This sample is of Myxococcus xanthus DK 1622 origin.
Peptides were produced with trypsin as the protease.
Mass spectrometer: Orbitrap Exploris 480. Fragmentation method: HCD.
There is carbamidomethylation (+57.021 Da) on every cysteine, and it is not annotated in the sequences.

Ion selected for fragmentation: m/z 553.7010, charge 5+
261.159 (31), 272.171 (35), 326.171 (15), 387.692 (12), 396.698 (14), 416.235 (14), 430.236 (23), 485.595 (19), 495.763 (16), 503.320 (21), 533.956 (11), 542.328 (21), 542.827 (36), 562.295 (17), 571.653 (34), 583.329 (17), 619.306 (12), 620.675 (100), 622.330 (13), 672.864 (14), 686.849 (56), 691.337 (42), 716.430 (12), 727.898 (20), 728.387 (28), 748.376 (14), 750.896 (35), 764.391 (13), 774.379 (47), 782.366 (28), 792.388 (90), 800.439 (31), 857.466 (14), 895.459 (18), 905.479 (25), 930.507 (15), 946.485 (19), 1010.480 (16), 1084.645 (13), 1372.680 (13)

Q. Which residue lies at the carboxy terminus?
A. Lysine, written K.

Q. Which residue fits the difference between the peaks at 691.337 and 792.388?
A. A residue mass of 101.048, that of threonine (T), matches the observed gap of 101.051.

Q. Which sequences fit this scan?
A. LREYETIFLVKPDLTDDNVDKLK (prob. 99%)

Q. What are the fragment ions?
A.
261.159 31 internal IF
272.171 35 none
326.171 15 internal PDL
387.692 12 b(6)-18^2
396.698 14 b(6)^2
416.235 14 y(7)^2
430.236 23 none
485.595 19 none
495.763 16 none
503.320 21 y(4)
533.956 11 y(14)^3
542.328 21 none
542.827 36 none
562.295 17 b(4)
571.653 34 y(15)^3
583.329 17 none
619.306 12 none
620.675 100 y(16)^3
622.330 13 none
672.864 14 none
686.849 56 y(12)^2
691.337 42 b(5)
716.430 12 y(6)
727.898 20 none
728.387 28 none
748.376 14 none
750.896 35 y(13)^2
764.391 13 a(6)
774.379 47 b(6)-18
782.366 28 none
792.388 90 b(6)
800.439 31 y(14)^2
857.466 14 none
895.459 18 none
905.479 25 b(7)
930.507 15 y(16)^2
946.485 19 y(8)
1010.480 16 none
1084.645 13 none
1372.680 13 y(12)

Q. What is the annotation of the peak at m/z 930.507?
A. The peak at m/z 930.507 is the ion y(16)^2, which here means the last 16 residues (FLVKPDLTDDNVDKLK), charge 2+.

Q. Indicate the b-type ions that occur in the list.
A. b4, b5, b6 and b7.

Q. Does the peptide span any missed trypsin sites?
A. The enzyme failed to cut after R2 and K21, giving a count of 2.

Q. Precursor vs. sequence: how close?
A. Calculation gives m/z 553.7012, hence an error of -0.3 ppm.